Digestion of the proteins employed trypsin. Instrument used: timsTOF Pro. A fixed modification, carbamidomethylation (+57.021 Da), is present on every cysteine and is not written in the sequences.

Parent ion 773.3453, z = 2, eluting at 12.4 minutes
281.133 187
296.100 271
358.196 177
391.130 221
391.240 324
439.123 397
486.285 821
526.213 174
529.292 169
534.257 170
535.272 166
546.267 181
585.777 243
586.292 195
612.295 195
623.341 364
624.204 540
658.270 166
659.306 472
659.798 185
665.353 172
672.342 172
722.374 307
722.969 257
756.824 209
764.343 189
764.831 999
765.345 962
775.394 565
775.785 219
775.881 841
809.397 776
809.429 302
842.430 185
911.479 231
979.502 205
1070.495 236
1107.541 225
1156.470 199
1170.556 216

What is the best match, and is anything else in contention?
CYDQGISGHHLMK
Match confidence: confident, 99%

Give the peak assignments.
ion	m/z
p-NH3^2+	764.831
y7	809.397
b5	624.204
b3	439.123
y3	391.240
y6	722.374
a2	296.100
y9	979.502
p-H2O^2+	764.343
y5	665.353

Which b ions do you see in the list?
b3 and b5.

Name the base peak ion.
The identity of the m/z 764.831 peak is p-NH3^2+: the whole peptide after loss of ammonia.

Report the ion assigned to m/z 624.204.
Ion: b5. m/z: 624.204. Corresponds to the first 5 residues (CYDQG), charge 1+.

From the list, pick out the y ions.
y3, y5, y6, y7 and y9.